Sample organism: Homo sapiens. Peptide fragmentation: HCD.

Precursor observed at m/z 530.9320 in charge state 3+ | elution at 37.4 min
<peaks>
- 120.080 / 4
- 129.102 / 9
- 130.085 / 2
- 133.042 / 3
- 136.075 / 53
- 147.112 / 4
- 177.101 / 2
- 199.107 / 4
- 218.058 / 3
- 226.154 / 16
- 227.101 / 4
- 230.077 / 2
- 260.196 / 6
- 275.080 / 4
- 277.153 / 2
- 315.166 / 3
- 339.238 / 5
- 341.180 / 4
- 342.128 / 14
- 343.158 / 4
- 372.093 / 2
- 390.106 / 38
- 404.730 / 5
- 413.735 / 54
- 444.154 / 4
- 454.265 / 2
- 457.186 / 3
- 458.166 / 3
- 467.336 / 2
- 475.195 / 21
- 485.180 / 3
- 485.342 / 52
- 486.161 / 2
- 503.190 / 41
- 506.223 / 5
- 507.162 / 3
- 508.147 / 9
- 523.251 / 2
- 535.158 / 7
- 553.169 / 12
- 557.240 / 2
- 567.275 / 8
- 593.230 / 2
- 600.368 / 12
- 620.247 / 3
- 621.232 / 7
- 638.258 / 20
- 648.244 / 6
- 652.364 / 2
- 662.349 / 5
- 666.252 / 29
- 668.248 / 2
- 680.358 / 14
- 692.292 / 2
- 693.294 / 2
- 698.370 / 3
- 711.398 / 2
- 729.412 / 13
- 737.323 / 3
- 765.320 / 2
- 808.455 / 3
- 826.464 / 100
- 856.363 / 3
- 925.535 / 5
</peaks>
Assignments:
y1: 147.112
y2: 260.196
y4: 485.342
y5: 600.368
y6: 729.412
y7: 826.464
y7++: 413.735
y8: 925.535
b2: 218.058
b3: 275.080
b4: 390.106
b5: 503.190
b6: 666.252
b7: 765.320
y1-H2O: 129.102
y1-NH3: 130.085
y6-H2O: 711.398
y7-H2O: 808.455
y7-H2O++: 404.730
y8-H2O++: 454.265
b4-H2O: 372.093
b5-H2O: 485.180
b6-H2O: 648.244
a1: 133.042
a5: 475.195
a6: 638.258
a7: 737.323
PE-CO internal: 199.107
PK internal: 226.154
PE internal: 227.101
GGD internal: 230.077
IY internal: 277.153
PKL internal: 339.238
DPK internal: 341.180
PED internal: 342.128
GGDI internal: 343.158
PEDPK internal: 567.275
PEDPKL internal: 680.358
imm. Y: 136.075
Possible identities:
1. C[Carbamidomethyl]GGDIYVPEDPKLK 99%
Modified residues: carbamidomethylation on C1; Chemical formula: C70H111N17O23S; Monoisotopic mass: 1589.7759 Da; Share of listed intensity explained: 86%; Protein match: 4-trimethylaminobutyraldehyde dehydrogenase (ALDH9A1, P49189); Protein positions: 355-368; Organism: Homo sapiens; Measured neutral mass: 1589.774 Da